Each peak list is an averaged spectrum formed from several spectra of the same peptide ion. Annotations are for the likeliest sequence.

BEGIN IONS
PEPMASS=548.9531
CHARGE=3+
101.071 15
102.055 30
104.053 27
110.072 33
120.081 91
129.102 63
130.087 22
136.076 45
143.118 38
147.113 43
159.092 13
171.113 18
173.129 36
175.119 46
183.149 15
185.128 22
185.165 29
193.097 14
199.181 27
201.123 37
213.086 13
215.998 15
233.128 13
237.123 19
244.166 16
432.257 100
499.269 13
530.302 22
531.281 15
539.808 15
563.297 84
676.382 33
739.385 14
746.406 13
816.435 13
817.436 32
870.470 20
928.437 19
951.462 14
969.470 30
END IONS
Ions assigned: 175.119 y1 +R; 432.257 y4 +GTV; 563.297 y5 +M; 676.382 y6 +L; 739.385 b6; 969.470 b8 +TE; 951.462 b8-H2O; 185.165 a2; 102.055 immonium E; 104.053 immonium M; 110.072 immonium H
Match: VLM(ox)HLETELMGTVR
Match probability: 90%
Modified residues: oxidation on M3; Elemental formula: C70H121N19O22S2; Intensity explained: 37%; Cleavages seen: 5 of 13; Source protein: Protein YhgF (yhgF, P46837); Residues: 287-300; Protein's organism: Escherichia coli; Stretches of unproven order: V1-E6, T7-E8, G11-V13

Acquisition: organism=Escherichia coli. Fragmentation by HCD.